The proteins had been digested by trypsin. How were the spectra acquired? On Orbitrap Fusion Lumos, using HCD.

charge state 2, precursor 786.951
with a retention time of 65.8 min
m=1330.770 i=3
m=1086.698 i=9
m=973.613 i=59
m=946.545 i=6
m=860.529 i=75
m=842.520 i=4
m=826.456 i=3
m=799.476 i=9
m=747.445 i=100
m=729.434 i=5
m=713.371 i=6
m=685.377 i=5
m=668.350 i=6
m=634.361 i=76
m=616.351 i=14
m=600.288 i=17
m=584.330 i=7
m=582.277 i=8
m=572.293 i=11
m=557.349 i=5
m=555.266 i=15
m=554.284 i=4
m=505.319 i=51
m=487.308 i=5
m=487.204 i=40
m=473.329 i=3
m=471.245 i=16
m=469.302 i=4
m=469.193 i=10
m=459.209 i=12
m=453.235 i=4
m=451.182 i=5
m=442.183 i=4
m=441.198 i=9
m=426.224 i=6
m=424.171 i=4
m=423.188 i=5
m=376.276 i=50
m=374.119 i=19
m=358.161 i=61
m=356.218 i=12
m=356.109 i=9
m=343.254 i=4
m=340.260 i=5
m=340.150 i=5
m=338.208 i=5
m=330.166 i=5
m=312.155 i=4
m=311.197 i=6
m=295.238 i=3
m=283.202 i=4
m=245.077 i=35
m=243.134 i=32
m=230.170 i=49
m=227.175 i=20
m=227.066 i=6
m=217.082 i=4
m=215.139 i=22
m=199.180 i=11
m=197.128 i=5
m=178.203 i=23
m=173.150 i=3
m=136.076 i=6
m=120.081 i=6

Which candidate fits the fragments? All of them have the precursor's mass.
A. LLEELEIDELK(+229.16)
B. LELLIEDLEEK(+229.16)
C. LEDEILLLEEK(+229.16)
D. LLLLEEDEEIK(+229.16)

C - LEDEILLLEEK(+229.16). Matches (b and y ions) = 3 for A, 9 for B, 15 for C and 5 for D.

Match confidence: 99%
Explained peaks: 376.276 is y1, 505.319 is y2, 634.361 is y3, 747.445 is y4, 860.529 is y5, 973.613 is y6, 487.308 is y6²⁺, 1086.698 is y7, 1330.770 is y9, 243.134 is b2, 358.161 is b3, 487.204 is b4, 600.288 is b5, 713.371 is b6, 826.456 is b7, 616.351 is y3-H2O, 729.434 is y4-H2O, 842.520 is y5-H2O, 340.150 is b3-H2O, 469.193 is b4-H2O, 582.277 is b5-H2O, 215.139 is a2, 330.166 is a3, 459.209 is a4, 572.293 is a5, 685.377 is a6, 199.180 is internal-IL-CO, 217.082 is internal-ED-CO, 227.066 is internal-ED-H2O, 227.175 is internal-IL, 245.077 is internal-ED, 338.208 is internal-EIL-H2O, 340.260 is internal-ILL, 356.109 is internal-EDE-H2O, 356.218 is internal-EIL, 374.119 is internal-EDE, 469.302 is internal-EILL, 471.245 is internal-DEIL, 230.170 is tag ion